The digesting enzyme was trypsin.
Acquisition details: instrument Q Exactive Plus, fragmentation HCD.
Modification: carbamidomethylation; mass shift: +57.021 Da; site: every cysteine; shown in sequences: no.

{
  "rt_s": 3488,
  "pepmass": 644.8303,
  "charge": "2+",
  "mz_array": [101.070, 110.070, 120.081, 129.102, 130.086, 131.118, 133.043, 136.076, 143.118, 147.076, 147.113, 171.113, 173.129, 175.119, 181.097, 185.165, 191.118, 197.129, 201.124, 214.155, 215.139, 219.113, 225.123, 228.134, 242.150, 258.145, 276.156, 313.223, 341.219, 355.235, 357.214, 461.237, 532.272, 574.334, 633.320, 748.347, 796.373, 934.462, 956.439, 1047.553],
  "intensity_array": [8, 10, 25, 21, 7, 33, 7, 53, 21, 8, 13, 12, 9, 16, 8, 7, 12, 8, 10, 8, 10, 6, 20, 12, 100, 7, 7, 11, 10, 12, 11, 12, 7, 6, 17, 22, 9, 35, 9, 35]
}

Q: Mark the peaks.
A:
- y1 +K, 147.11
- y2 +E, 276.16
- y4 +GQ, 461.24
- y5 +A, 532.27
- y6 +T, 633.32
- y7 +D, 748.35
- b2 +LQ, 242.15
- b3 +I, 355.24
- y1-H2O, 129.10
- y1-NH3, 130.09
- y2-H2O, 258.15
- b2-NH3, 225.12
- a2, 214.16
- Q immonium, 101.07

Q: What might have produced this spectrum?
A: LQIWDTAGQEK
Assignment confidence: very strong